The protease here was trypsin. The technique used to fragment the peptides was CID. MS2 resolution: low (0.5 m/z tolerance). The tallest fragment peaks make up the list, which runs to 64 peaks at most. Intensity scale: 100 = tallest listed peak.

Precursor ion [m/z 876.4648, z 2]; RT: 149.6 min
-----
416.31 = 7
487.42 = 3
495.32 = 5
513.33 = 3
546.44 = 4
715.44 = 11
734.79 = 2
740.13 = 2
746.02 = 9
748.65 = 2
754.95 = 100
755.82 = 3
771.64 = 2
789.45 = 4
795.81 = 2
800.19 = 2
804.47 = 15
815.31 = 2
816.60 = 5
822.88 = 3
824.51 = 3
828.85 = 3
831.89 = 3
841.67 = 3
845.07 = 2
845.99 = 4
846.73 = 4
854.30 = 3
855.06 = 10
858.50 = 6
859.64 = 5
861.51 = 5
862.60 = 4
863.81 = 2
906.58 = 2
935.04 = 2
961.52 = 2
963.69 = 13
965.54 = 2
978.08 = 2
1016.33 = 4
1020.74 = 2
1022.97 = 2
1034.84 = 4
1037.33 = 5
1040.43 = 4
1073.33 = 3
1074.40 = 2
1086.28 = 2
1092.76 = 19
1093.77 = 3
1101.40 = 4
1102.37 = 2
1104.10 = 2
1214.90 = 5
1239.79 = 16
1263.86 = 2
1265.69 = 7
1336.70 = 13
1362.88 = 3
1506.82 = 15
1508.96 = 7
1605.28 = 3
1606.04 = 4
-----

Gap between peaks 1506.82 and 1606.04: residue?
Gap: 99.22 | Match: valine (V) | Residue mass: 99.07

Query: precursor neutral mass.
Computed: 1750.915 Da. Method: (m/z − 1.00728) × 2.

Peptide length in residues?
Residues: 16.

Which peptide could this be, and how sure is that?
(carb)-TVPTAFEFTDIAGIVK
Chance of being right: 0.85
Could also be: another sequence or form, probability 0.15

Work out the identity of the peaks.
m/z 754.95: y14++
m/z 1092.76: y10
m/z 1239.79: y11
m/z 1506.82: b14
m/z 804.47: y15++
m/z 1336.70: b12
m/z 963.69: y9
m/z 715.44: y7
m/z 746.02: y14-H2O++
m/z 1265.69: b11
m/z 416.31: y4
m/z 1508.96: y14
m/z 495.32: b5-H2O
m/z 816.60: y8
m/z 1606.04: b15
m/z 789.45: b7
m/z 487.42: y5
m/z 1093.77: y10 iso1
m/z 513.33: b5
m/z 771.64: b7-H2O